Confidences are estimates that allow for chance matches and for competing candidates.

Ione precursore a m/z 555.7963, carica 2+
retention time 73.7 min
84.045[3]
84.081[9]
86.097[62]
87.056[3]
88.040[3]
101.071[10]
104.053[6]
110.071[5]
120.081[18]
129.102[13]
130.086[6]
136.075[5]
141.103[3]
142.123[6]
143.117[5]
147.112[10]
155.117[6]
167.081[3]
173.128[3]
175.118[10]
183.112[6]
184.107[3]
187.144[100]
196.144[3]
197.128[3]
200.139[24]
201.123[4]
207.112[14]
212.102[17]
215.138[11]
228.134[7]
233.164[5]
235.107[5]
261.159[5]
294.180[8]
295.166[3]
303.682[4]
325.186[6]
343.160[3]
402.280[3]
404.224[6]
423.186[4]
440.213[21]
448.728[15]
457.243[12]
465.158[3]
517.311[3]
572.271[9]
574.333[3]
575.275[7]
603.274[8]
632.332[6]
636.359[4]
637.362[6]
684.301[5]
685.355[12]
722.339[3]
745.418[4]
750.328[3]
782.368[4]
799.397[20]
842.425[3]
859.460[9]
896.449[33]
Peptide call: TIPNLDYFK
Confidence: very strong, 99%
Precursor error: +2.1 ppm; Intensity explained: 71%; Taxon: Streptococcus mutans; Precursor neutral mass: 1109.578 Da
Peaks accounted for: {"84.08": "K-17 immonium", "86.10": "L/I immonium", "87.06": "N immonium", "88.04": "D immonium", "120.08": "F immonium", "129.10": "y1-18", "130.09": "y1-17", "136.08": "Y immonium", "147.11": "y1", "184.11": "internal PN-28", "187.14": "a2", "197.13": "b2-18", "200.14": "internal NL-28", "212.10": "internal PN", "215.14": "b2", "228.13": "internal NL", "294.18": "y2", "325.19": "internal IPN", "343.16": "internal NLD", "440.21": "y3-17", "448.73": "y7^2+", "457.24": "y3", "572.27": "y4", "603.27": "internal PNLDY", "685.36": "y5", "782.37": "y6-17", "799.40": "y6", "896.45": "y7"}

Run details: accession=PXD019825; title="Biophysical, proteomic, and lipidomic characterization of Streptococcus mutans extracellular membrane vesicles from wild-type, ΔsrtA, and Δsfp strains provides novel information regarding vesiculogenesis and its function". The sample was prepared from Streptococcus mutans serotype C. Conditions of this sample: material: cytoplasmic membrane; medium: Terleckyj defined medium; genotype: wild type. The sample was digested using trypsin. Acquisition was done on Q Exactive HF.